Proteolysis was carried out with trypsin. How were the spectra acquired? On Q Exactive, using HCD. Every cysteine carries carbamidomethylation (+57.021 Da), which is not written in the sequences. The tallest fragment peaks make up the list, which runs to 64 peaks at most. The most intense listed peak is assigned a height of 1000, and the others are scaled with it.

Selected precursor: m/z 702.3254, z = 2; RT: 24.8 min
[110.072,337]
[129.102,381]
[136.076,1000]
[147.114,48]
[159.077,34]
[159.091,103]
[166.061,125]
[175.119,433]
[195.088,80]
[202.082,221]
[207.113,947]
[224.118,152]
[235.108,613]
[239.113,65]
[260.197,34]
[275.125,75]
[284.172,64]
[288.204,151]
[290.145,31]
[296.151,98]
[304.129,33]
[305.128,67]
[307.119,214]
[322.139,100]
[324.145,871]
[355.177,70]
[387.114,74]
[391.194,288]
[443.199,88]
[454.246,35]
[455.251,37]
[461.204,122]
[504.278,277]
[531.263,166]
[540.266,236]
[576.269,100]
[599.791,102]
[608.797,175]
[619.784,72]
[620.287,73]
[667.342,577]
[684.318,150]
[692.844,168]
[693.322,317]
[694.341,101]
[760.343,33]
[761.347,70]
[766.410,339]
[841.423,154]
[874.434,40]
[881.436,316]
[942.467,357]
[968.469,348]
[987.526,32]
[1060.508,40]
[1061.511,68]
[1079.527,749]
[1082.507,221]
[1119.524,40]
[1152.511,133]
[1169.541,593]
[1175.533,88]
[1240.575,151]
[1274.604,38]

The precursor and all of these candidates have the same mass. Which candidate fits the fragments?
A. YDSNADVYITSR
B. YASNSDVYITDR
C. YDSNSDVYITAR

(B)
Matched b and y fragment ions: 2 for A, 13 for B and 2 for C.

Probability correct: 0.99
Fragment matches: 175.119 = y1, 290.145 = y2, 391.194 = y3, 504.278 = y4, 667.342 = y5, 766.410 = y6, 881.436 = y7, 968.469 = y8, 1082.507 = y9, 1169.541 = y10, 1240.575 = y11, 235.108 = b2, 322.139 = b3, 1152.511 = y10-NH3, 576.269 = y10-H2O(2+), 304.129 = b3-H2O, 207.113 = a2, 693.322 = prec-H2O(2+), 159.077 = int AS, 202.082 = int SN, 136.076 = imm Y